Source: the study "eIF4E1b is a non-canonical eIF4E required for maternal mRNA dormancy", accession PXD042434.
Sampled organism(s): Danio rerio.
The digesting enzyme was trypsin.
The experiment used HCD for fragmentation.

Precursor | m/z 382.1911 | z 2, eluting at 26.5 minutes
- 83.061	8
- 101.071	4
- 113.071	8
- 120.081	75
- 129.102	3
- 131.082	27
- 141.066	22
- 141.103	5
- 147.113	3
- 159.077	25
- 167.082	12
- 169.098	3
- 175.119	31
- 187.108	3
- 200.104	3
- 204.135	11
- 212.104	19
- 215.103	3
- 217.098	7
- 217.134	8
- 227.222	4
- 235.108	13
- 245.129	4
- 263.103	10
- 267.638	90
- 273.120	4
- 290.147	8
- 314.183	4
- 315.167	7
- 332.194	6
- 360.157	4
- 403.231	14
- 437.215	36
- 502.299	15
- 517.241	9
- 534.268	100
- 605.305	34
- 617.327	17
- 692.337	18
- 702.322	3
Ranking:
1. ASAPFDR, 99%
PTMs: none
Formula: C33H50N10O11
Theoretical neutral mass: 762.3661 Da
Mass error: +2.1 ppm
From protein: Vitellogenin 7 precursor (vtg7, A3KMS4)
Residues: 962-968
Protein's organism: Danio rerio
Order not shown by the fragments: none
Peak identities:
120.081 → imm(F)
131.082 → a2
141.066 → b2-H2O
141.103 → AP-CO internal
159.077 → b2
169.098 → AP internal
175.119 → y1
212.104 → b3-H2O
217.134 → PF-CO internal
245.129 → PF internal
267.638 → y4++
273.120 → y2-NH3
290.147 → y2
360.157 → PFD internal
437.215 → y3
517.241 → y4-NH3
534.268 → y4
605.305 → y5
692.337 → y6
Likely co-fragmented peptide: FDVAQGK, charge 2, m/z 382.70; its peaks: y1 147.113, y2 204.135, b2 263.103, y3 332.194, y4 403.231, y5 502.299, y6 617.327